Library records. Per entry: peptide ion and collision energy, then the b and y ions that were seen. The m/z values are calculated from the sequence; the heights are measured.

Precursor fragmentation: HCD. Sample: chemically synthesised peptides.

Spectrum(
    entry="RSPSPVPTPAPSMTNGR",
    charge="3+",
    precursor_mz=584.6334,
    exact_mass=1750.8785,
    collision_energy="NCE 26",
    m_z=np.array([175.119,263.143,312.677,361.203,381.682,411.727,428.225,460.253,465.727,495.772,564.777,578.271,624.346,665.304,762.356,822.447,833.393,930.446,990.537,1031.494,1128.547]),
    abundance=np.array([3,3,3,6,49,5,6,6,42,3,21,14,100,5,64,36,10,40,10,3,6]),
    ann=["y1+","b5++","b6++","b7++","y7++","b8++","b4+","b9++","y9++","b10++","y11++","y5+","b6+","y6+","y7+","b8+","y8+","y9+","b10+","y10+","y11+"]
)

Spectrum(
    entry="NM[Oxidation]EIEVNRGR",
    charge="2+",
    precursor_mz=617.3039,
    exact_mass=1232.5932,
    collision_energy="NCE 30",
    m_z=np.array([175.119,262.086,391.128,422.243,601.353,972.522]),
    abundance=np.array([25,25,25,50,25,100]),
    ann=["y1+","b2+","b3+","y7++","y5+","y8+"]
)

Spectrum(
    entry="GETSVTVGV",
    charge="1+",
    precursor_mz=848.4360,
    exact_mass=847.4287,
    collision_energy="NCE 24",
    m_z=np.array([175.108,274.176,288.119,375.151,375.224,474.219,474.292,561.324,575.267,662.372,674.336,731.357]),
    abundance=np.array([2,4,11,4,36,42,9,4,56,4,100,24]),
    ann=["y2+","y3+","b3+","b4+","y4+","b5+","y5+","y6+","b6+","y7+","b7+","b8+"]
)

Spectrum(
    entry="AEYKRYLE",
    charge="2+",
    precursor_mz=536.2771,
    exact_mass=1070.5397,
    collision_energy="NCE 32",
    m_z=np.array([148.060,201.087,261.145,324.677,354.706,364.150,406.208,436.237,462.751,492.245,500.759,580.309,648.346,708.404,811.410,871.467,924.494,1000.510]),
    abundance=np.array([20,46,6,2,3,2,3,83,11,15,17,32,9,57,6,100,6,10]),
    ann=["y1+","b2+","y2+","b5++","y5++","b3+","b6++","y6++","b7++","b4+","y7++","y4+","b5+","y5+","b6+","y6+","b7+","y7+"]
)

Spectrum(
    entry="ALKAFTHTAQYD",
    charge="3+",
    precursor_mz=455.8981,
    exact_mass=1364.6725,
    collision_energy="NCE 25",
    m_z=np.array([134.045,185.128,297.108,313.223,384.261,385.221,435.745,471.264,531.329,535.293,616.825,632.377,769.436,870.483,941.520,1069.579]),
    abundance=np.array([59,9,24,2,3,2,8,18,2,100,18,2,2,2,6,6]),
    ann=["y1+","b2+","y2+","b3+","b4+","b7++","b8++","b9++","b5+","b10++","b11++","b6+","b7+","b8+","b9+","b10+"]
)